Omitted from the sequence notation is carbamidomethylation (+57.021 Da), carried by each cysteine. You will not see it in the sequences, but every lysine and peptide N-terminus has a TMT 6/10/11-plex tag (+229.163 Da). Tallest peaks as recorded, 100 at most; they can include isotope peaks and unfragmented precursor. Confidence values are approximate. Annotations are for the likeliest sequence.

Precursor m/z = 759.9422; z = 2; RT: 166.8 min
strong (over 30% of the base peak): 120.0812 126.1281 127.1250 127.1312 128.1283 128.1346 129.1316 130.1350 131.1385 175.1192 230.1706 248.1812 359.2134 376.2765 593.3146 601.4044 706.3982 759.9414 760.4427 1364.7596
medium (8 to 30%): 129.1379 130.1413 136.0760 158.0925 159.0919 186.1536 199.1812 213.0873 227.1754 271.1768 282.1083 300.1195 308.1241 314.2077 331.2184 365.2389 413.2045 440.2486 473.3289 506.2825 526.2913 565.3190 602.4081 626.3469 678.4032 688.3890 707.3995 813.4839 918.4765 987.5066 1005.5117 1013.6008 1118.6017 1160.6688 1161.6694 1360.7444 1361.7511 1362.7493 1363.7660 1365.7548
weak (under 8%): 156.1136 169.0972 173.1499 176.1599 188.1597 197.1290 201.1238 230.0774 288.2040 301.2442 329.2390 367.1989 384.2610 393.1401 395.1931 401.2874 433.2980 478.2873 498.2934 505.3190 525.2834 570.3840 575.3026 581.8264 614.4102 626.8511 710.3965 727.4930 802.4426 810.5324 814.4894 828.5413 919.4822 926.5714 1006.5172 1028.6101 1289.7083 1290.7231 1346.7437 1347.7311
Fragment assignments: 230.17: whole tag | 126.13: tag reporter | 601.40: y5 | 759.94: precursor^2 | 593.31: b3 | 175.12: y1 | 706.40: b4 | 127.13: tag reporter | 131.14: tag reporter | 129.13: tag reporter | 130.14: tag reporter | 760.44: precursor^2 iso1 | 128.13: tag reporter | 359.21: b1 | 127.13: tag reporter | 128.13: tag reporter | 120.08: imm F | 130.14: tag reporter | 813.48: y7 | 506.28: b2 | 129.14: tag reporter | 331.22: a1 | 918.48: b6 | 1160.67: y10 | 1005.51: b7 | 300.12: int PDS | 688.39: b4-H2O | 602.41: y5 iso1 | 271.18: y2-NH3 | 678.40: a4 | 526.29: int PDSLL | 707.40: b4 iso1 | 282.11: int PDS-H2O | 213.09: int PD | 1118.60: b8 | 565.32: a3 | 1013.60: y9 | 987.51: b7-H2O | 158.09: y1-NH3 | 1161.67: y10 iso1 | 314.21: int SLL | 413.20: int SIPD | 199.18: int LL-CO | 227.18: int LL | 288.20: y2 | 478.29: a2 | 575.30: b3-H2O | 201.12: int SI | 919.48: b6 iso1 | 384.26: y3-NH3 | 498.29: y9-H2O^2 | 926.57: y8 | 814.49: y7 iso1 | 401.29: y3 | 1006.52: b7 iso1
Proposed peptide: EFSIPDSLLIR
Match confidence: 99%
Mods: only the fixed ones; Chemical formula: C67[13C]4H116N15[15N]O20; Error: +2.8 ppm; Bond coverage: 9 of 10; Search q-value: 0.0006; From protein: Adenylate kinase 2, mitochondrial (AK2, P54819); Position in protein: 127-137; Species: Homo sapiens; Neutral mass: 1517.870 Da; Cleavage: one end was not made by the enzyme

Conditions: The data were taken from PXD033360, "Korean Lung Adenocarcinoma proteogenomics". The sample was obtained from Homo sapiens. Proteolysis: trypsin. MS instrument: Q Exactive | fragmentation: HCD.